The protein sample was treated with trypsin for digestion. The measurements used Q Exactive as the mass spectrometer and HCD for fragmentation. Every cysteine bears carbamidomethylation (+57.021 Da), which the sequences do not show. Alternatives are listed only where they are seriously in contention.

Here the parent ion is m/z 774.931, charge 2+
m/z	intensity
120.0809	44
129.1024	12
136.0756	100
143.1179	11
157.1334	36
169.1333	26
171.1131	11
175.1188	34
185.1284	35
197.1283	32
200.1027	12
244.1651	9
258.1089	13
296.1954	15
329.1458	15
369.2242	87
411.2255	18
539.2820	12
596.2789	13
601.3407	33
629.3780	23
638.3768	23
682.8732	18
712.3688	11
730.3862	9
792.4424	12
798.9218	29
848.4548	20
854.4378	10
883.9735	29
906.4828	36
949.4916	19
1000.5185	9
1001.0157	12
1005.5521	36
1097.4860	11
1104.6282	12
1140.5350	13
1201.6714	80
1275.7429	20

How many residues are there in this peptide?
A total of 13 residues.

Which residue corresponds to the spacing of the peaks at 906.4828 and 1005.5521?
The spacing of 99.0693 matches valine (V), whose residue mass is 99.0684.

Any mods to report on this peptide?
Negative.

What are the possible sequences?
ALYPVVNYFIPPR
Posterior probability: 99%

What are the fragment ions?
120.0809: immonium F
136.0756: immonium Y
157.1334: a2
169.1333: PV-CO internal
175.1188: y1
185.1284: b2
197.1283: PV internal
296.1954: PVV internal
369.2242: y3
601.3407: y10++
629.3780: y5
682.8732: y11++
792.4424: y6
906.4828: y7
1005.5521: y8
1104.6282: y9
1201.6714: y10

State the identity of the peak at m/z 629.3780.
The peak at m/z 629.3780 is assigned to y5, which represents the last 5 residues (FIPPR), charge 1+.